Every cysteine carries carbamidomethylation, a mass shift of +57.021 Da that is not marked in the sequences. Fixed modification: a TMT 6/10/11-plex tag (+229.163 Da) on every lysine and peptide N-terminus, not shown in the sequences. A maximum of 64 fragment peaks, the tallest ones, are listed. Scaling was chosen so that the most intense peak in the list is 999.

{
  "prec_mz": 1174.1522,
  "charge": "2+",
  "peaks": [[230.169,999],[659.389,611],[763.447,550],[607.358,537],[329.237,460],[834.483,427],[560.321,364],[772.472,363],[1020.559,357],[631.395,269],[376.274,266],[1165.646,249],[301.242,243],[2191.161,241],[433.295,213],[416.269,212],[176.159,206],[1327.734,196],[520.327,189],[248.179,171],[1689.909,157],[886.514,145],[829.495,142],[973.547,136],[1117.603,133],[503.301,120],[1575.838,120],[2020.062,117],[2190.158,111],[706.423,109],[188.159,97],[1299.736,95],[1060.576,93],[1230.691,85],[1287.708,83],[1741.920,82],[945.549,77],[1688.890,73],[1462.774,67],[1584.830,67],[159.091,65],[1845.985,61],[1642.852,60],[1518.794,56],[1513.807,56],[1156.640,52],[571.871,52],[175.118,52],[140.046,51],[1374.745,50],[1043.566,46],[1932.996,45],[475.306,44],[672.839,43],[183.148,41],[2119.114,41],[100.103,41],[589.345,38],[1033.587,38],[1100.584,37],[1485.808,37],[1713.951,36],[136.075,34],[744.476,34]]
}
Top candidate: VSSGVLGGSSGPIWAGVSSGK
Confidence: 0.99
Chemical formula: C98[13C]8H173N25[15N]2O32; Calculated monoisotopic mass: 2346.2949 Da; Precursor error: -2.2 ppm; Intensity explained: 80%; Backbone bonds with an ion: 19 of 20; Protein: Fibronectin type-III domain-containing protein (NEMVEDRAFT_v1g242265, A7S1W3); Position in protein: 1908-1928; Precursor neutral mass: 2346.290 Da
Assigned peaks: 376.274 y1, 433.295 y2, 520.327 y3, 607.358 y4, 706.423 y5, 763.447 y6, 834.483 y7, 1020.559 y8, 1230.691 y10, 1287.708 y11, 1374.745 y12, 1518.794 y14, 1575.838 y15, 329.237 b1, 416.269 b2, 503.301 b3, 560.321 b4, 659.389 b5, 772.472 b6, 829.495 b7, 886.514 b8, 973.547 b9, 1060.576 b10, 1117.603 b11, 1327.734 b13, 1513.807 b14, 589.345 y4-H2O, 301.242 a1, 475.306 a3, 631.395 a5, 744.476 a6, 945.549 a9, 1299.736 a13, 1485.808 a14, 1165.646 prec-NH3++, 159.091 imm(W), 230.169 tag ion

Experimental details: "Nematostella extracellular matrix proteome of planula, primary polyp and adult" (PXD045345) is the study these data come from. Material from Nematostella vectensis was analysed. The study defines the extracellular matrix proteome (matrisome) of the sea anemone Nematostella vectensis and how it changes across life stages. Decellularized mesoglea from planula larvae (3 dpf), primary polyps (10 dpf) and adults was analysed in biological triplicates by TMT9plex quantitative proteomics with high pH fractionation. Sample conditions: material: decellularized mesoglea (extracellular matrix). The digestion used trypsin. Spectra from Q Exactive.